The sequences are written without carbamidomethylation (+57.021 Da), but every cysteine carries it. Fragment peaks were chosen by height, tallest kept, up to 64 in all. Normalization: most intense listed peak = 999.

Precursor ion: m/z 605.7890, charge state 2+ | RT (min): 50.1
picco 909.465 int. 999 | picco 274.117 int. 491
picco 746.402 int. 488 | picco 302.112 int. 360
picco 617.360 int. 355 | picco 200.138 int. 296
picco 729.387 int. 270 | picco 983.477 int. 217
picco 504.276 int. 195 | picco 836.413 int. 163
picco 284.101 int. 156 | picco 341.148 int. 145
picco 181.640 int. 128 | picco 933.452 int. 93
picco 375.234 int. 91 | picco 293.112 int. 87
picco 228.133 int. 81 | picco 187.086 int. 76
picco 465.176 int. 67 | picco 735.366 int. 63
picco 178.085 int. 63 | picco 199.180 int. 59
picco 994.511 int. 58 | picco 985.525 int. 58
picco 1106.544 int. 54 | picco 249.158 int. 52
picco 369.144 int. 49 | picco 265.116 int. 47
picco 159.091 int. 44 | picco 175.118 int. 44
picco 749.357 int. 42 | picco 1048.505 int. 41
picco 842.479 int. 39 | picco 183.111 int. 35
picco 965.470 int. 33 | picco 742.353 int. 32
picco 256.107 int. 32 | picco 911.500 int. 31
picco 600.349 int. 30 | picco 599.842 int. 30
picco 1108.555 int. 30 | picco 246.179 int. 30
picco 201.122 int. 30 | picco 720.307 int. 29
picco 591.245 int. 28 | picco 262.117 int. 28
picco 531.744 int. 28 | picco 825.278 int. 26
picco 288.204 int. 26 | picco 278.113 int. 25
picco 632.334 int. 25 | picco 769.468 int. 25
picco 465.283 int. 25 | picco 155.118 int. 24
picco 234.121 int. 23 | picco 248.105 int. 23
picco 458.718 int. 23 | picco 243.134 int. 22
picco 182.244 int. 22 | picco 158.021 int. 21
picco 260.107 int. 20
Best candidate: DWYEIESIR
Assignment confidence: confident
PTMs: none
Monoisotopic mass: 1209.5666 Da
Precursor mass error: -2.6 ppm
Share of listed intensity explained: 57%
Bond coverage: 7 of 8
Taxon: Saccharomyces cerevisiae
Residues whose order the peaks leave open: D1-W2
Ion assignments: 909.465 y7, 274.117 a2, 746.402 y6, 302.112 b2, 617.360 y5, 504.276 y4, 284.101 b2-H2O, 375.234 y3, 293.112 YE internal, 465.176 b3, 265.116 YE-CO internal, 159.091 Imm-W, 175.118 y1, 183.111 SI-H2O internal, 201.122 SI internal, 288.204 y2, 243.134 EI internal

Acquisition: Species: Saccharomyces cerevisiae. Experimental condition: strain: BY4741; material: isolated vacuoles; genotype: wild type; time: stationary phase. The protein sample was treated with trypsin for digestion. Fragmentation was carried out by HCD, with Orbitrap Eclipse as the instrument.